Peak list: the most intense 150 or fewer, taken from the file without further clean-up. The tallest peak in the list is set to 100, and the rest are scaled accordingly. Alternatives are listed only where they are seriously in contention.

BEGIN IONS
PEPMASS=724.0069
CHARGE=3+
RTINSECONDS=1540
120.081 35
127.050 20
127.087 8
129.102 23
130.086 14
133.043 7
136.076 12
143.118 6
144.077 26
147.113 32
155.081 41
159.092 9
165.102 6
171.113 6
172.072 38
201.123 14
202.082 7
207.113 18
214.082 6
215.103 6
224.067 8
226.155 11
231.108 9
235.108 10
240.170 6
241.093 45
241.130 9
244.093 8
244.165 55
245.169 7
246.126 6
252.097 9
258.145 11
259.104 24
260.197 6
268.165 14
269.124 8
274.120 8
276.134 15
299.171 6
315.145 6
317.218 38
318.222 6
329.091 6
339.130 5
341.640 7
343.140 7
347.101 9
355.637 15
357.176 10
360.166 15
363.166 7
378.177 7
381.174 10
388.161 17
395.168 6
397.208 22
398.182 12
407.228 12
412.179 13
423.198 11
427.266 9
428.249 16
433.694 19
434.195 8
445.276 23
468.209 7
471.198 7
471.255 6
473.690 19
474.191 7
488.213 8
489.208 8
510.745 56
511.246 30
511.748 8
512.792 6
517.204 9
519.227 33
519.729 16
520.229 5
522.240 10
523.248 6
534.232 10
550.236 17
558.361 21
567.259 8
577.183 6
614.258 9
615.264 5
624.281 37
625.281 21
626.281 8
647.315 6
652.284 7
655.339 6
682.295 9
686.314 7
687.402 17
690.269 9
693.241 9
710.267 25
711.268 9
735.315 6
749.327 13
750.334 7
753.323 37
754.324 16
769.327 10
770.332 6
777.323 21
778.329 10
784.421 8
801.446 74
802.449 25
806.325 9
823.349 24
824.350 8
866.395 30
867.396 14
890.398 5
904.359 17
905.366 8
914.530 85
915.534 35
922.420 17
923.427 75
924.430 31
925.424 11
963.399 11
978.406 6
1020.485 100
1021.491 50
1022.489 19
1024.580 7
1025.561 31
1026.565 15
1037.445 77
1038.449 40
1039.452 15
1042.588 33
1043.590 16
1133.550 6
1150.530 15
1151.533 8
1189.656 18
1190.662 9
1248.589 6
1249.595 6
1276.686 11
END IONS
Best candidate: [Carbamidomethyl]-NPSGHC[Carbamidomethyl]LVDLPGLEGC[Carbamidomethyl]YPK
Probability: 0.75
Alternatives: another sequence or form (0.25)
Precursor neutral mass: 2168.999 Da
Explained peaks:
127.087	internal-PG-CO
129.102	y1-H2O
130.086	y1-NH3
133.043	imm. C(cam)
136.076	imm. Y
143.118	internal-GL-CO
144.077	a1
147.113	y1
155.081	internal-PG
171.113	internal-GL
172.072	b1
215.103	internal-VD
226.155	y2-H2O
241.130	a2
244.165	y2
245.169	y2 13C
246.126	internal-C[Carbamidomethyl]L-CO
252.097	b2-NH3
268.165	internal-LPG
269.124	b2
274.120	internal-C[Carbamidomethyl]L
329.091	internal-EGC[Carbamidomethyl]-H2O
339.130	b3-NH3
347.101	internal-EGC[Carbamidomethyl]
355.637	b6 2+
357.176	internal-GLEG
395.168	b4-H2O
397.208	internal-PGLE
407.228	y3
412.179	b7 2+
510.745	y9 2+
511.246	y9 2+ 13C
511.748	y9 2+ 13C2
519.227	b9 2+
519.729	b9 2+ 13C
520.229	b9 2+ 13C2
522.240	a5
523.248	a5 13C
550.236	b5
567.259	y4
614.258	internal-PGLEGC[Carbamidomethyl]
615.264	internal-PGLEGC[Carbamidomethyl] 13C
624.281	y5
625.281	y5 13C
626.281	y5 13C2
652.284	internal-PSGHC[Carbamidomethyl]L
693.241	b6-NH3
710.267	b6
711.268	b6 13C
735.315	y6-H2O
753.323	y6
754.324	y6 13C
806.325	b7-NH3
823.349	b7
824.350	b7 13C
922.420	b8
923.427	y8
924.430	y8 13C
1020.485	y9
1021.491	y9 13C
1022.489	y9 13C2
1037.445	b9
1038.449	b9 13C
1039.452	b9 13C2
1150.530	b10
1151.533	b10 13C
1248.589	y11
1249.595	y11 13C

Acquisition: Sample organism: Homo sapiens. Sputum solubilised with DTT in PBS, centrifuged; RapiGest, iodoacetamide alkylation, trypsin digestion, Evotip C18 desalting; label-free nano-LC-MS/MS on Q Exactive HF, 35 min gradient, data-dependent top-16 HCD, positive mode. Recorded for this sample: material: sputum. Digested with trypsin. The instrument used was Q Exactive HF.